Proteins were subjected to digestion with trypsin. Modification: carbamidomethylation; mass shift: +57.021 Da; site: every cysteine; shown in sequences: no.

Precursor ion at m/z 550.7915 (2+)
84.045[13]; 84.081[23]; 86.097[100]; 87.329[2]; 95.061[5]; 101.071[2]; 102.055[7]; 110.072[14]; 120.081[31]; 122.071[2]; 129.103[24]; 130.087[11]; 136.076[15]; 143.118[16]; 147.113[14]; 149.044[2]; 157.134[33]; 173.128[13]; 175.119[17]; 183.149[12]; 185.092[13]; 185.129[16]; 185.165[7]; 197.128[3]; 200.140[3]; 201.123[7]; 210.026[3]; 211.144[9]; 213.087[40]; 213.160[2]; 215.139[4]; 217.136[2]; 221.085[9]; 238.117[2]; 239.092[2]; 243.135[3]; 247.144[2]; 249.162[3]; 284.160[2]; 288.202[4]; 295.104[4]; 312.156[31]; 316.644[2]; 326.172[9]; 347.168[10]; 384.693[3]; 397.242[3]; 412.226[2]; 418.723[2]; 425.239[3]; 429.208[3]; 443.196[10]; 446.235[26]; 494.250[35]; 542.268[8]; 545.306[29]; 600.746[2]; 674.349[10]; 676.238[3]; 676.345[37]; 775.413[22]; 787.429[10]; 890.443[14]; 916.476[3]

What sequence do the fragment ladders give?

With m/z 550.7915 and charge 2+, the precursor has a neutral mass of 1099.568 Da.

Beginning at water plus a proton (19.018), read the y ions from the C-terminus:
y1 175.119: +156.101 = R
y3 347.168: +172.049 = a gap that may be D + G (this step gives no order)
y4 446.235: +99.067 = V
y5 545.306: +99.071 = V
y6 676.345: +131.039 = M
y7 775.413: +99.068 = V
y8 890.443: +115.030 = D
Delta mass, final y ion to intact peptide (MH+): 210.13 = a gap that may be L/I + P (this step gives no order)

b fragments, read from the N-terminus, starting with one proton (1.007):
b2 211.144: +210.137 = a gap that may be L/I + P (this step gives no order)
b3 326.172: +115.028 = D
b4 425.239: +99.067 = V

Combined: <210.137>DVMVV<172.049>R. These steps give only the mass of each gap.

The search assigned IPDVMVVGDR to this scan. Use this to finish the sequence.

Gap 210.137 -> IP (210.137)
Gap 172.049 -> GD (172.048)
Whole peptide: calculated 1099.570 Da, measured 1099.568.

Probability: 0.99
Identified fragments: 175.12 is y1 +R, 347.17 is y3 +GD, 446.24 is y4 +V, 545.31 is y5 +V, 676.35 is y6 +M, 775.41 is y7 +V, 890.44 is y8 +D, 494.25 is y9(2+) +P, 211.14 is b2 +IP, 326.17 is b3 +D, 425.24 is b4 +V, 429.21 is y4-17, 183.15 is a2, 397.24 is a4, 185.09 is int. PD-28, 213.09 is int. PD, 312.16 is int. PDV, 443.20 is int. PDVM, 542.27 is int. PDVMV, 86.10 is immonium L/I